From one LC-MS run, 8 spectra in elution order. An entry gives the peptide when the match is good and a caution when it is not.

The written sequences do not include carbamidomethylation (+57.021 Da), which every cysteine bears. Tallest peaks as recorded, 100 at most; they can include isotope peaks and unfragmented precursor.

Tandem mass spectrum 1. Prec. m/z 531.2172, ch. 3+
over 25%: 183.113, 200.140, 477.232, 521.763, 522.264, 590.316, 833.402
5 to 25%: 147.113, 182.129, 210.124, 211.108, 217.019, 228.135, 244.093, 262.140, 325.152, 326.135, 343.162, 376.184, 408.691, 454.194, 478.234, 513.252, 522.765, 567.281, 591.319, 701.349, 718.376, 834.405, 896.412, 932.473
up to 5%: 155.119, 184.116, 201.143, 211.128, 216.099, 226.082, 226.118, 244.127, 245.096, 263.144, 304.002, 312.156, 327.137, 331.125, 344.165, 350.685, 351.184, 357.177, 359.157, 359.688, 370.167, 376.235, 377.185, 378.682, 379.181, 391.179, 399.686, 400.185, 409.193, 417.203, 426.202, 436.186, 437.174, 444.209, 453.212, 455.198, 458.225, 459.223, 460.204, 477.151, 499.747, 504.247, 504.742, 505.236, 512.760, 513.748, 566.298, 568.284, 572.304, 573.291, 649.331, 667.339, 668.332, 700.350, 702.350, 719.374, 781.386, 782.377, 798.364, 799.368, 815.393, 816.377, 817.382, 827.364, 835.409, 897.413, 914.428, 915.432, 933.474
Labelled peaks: nothing assigned
Possible sequences: none found
Precursor neutral mass: 1590.630 Da
A peptide near this m/z would explain some peaks: QVDQLTNDK, 2+, precursor 530.77. Ions: 147.113 [y1], 228.135 [b2], 262.140 [y2], 343.162 [b3], 376.184 [y3], 477.232 [y4], 590.316 [y5], 718.376 [y6], 833.402 [y7], 914.428 [b8], 932.473 [y8]

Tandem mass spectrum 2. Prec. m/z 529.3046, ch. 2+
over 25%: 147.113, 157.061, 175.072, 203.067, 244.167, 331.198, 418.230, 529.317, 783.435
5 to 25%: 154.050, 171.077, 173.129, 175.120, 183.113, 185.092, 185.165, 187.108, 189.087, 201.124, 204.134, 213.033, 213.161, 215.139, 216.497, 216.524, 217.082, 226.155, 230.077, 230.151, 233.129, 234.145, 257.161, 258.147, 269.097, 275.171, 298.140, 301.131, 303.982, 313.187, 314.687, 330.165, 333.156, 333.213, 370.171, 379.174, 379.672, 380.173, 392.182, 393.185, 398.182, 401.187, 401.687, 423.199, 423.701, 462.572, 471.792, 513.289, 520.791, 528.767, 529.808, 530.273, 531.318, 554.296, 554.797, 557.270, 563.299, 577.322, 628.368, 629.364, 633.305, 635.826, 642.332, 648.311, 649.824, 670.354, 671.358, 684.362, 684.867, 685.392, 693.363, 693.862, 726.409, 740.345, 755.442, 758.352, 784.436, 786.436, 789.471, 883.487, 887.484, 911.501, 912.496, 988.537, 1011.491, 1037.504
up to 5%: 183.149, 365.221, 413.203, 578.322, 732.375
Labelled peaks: 147.113 [y1], 783.435 [b7], 670.354 [b6], 557.270 [b5], 258.147 [y2-NH3], 911.501 [b8], 755.442 [a7], 784.436 [b7 isotope], 912.496 [b8 isotope], 471.792 [y8(2+)], 257.161 [y2-H2O], 520.791 [prec-NH3(2+)], 275.171 [y2], 671.358 [b6 isotope]
Possible sequences:
1) DRAVDLIQK [likely, 65%]
Precursor neutral mass: 1056.595 Da
Likely interfering peptide: SDPYHTTTGPLSPSK, 3+, precursor 529.93. Ions: 203.067 [b2], 234.145 [y2], 331.198 [y3], 418.230 [y4], 531.318 [y5], 628.368 [y6], 685.392 [y7], 786.436 [y8], 887.484 [y9], 988.537 [y10]

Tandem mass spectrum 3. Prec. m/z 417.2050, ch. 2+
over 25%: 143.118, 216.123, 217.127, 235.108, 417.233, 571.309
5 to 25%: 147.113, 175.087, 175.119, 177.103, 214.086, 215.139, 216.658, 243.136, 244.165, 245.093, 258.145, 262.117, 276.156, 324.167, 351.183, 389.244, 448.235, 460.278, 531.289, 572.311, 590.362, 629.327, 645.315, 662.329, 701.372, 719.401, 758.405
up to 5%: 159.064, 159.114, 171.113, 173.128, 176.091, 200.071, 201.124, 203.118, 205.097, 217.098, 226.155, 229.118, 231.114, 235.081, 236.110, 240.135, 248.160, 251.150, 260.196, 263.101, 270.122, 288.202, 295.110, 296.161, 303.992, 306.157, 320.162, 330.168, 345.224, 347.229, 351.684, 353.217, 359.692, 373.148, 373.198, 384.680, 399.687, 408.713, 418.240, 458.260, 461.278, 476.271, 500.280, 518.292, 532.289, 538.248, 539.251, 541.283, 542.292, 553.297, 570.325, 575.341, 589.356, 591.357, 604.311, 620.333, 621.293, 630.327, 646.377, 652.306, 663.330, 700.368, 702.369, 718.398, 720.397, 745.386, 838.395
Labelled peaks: nothing assigned
Possible sequences: not identified
Precursor neutral mass: 832.395 Da

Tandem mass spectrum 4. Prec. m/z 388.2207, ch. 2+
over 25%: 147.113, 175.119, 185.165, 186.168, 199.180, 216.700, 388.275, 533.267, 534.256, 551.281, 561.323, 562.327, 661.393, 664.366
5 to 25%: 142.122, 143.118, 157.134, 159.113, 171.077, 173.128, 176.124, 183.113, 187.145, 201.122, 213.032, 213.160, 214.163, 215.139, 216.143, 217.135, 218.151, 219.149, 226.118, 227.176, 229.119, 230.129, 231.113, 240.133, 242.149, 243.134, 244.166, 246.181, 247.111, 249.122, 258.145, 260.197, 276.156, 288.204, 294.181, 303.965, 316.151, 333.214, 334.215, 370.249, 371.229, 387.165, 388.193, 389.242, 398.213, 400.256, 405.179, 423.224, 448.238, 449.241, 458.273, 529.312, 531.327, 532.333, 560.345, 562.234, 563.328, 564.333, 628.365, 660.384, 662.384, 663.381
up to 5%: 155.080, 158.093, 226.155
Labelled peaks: nothing assigned
Possible sequences: unknown
Precursor neutral mass: 774.427 Da

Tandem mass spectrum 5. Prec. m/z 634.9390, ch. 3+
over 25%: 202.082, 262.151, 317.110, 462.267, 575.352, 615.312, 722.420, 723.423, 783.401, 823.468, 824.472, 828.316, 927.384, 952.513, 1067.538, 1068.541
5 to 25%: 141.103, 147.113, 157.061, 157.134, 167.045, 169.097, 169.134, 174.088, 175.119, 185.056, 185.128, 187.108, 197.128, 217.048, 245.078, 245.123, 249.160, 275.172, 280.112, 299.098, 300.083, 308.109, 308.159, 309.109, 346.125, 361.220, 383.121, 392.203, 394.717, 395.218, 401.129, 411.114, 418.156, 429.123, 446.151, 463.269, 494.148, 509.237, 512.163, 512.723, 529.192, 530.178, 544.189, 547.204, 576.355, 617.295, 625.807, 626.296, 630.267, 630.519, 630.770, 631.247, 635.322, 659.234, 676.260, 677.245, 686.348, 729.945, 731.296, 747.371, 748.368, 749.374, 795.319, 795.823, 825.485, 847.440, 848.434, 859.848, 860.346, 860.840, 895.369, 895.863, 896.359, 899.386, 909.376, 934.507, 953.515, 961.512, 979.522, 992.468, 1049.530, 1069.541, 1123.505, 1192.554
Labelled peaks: nothing assigned
Possible sequences: unidentified
Precursor neutral mass: 1901.795 Da
A peptide near this m/z would explain some peaks: SNDETFITVSR, 2+, precursor 634.81. Ions: 175.119 [y1], 202.082 [b2], 262.151 [y2], 317.110 [b3], 361.220 [y3], 446.151 [b4], 462.267 [y4], 575.352 [y5], 722.420 [y6], 823.468 [y7], 952.513 [y8], 1067.538 [y9]

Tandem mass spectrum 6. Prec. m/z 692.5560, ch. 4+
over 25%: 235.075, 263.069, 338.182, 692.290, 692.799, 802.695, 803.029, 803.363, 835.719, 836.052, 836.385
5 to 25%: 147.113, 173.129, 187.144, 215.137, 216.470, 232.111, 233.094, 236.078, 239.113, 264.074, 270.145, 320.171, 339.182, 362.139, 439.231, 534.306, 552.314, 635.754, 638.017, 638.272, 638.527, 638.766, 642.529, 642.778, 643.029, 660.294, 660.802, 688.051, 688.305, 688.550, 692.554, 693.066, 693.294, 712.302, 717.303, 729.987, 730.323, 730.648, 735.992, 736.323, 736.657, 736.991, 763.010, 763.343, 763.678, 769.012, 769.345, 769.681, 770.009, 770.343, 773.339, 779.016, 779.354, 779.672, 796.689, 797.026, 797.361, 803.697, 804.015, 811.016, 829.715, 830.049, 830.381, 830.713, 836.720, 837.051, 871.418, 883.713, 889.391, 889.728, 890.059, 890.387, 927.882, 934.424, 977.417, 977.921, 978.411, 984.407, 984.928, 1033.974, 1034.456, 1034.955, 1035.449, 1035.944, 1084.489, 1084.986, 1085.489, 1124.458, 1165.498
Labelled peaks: nothing assigned
Possible sequences: not identified
Precursor neutral mass: 2766.195 Da

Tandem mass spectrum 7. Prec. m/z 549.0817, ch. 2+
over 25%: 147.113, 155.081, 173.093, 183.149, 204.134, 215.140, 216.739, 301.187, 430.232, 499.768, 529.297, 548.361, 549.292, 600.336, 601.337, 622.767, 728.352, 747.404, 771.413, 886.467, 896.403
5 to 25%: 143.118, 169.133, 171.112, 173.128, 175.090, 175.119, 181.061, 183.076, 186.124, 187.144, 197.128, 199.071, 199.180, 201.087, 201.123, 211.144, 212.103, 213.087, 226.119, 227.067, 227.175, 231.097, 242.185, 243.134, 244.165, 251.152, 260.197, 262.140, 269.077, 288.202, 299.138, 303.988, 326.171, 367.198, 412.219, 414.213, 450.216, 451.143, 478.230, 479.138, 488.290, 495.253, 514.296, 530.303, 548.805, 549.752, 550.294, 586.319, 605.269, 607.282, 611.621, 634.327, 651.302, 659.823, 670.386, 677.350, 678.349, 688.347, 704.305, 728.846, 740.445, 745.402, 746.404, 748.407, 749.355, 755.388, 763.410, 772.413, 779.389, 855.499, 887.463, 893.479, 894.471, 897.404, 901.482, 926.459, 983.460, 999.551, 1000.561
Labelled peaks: nothing assigned
Possible sequences: unassigned
Precursor neutral mass: 1096.149 Da

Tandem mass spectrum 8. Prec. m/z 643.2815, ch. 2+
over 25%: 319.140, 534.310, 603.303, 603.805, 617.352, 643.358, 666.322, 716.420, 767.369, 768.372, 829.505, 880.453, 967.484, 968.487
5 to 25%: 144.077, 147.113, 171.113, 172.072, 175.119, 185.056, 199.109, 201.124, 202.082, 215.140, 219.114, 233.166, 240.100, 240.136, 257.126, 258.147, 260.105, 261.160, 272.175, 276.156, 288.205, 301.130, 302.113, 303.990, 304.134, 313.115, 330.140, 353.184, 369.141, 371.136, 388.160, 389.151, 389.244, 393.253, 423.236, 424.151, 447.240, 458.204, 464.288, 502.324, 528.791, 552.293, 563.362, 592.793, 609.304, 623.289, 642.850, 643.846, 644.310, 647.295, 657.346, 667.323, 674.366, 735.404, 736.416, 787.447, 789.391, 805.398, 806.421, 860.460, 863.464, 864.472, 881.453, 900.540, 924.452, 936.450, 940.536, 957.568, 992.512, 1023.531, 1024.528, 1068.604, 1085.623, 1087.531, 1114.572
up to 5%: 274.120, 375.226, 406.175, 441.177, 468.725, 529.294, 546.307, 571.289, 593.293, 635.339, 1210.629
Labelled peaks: nothing assigned
Possible sequences: no peptide assigned
Precursor neutral mass: 1284.548 Da
A peptide near this m/z would explain some peaks: SNQQLVDIIEK, 2+, precursor 643.85. Ions: 147.113 [y1], 202.082 [b2], 276.156 [y2], 330.140 [b3], 502.324 [y4], 617.352 [y5], 716.420 [y6], 829.505 [y7], 957.568 [y8], 1085.623 [y9]

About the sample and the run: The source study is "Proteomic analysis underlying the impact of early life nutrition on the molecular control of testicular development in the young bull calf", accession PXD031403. Source organism: Bos taurus. Sample details: material: testes parenchyma. Cleaved with trypsin. Instrument: Q Exactive, HCD.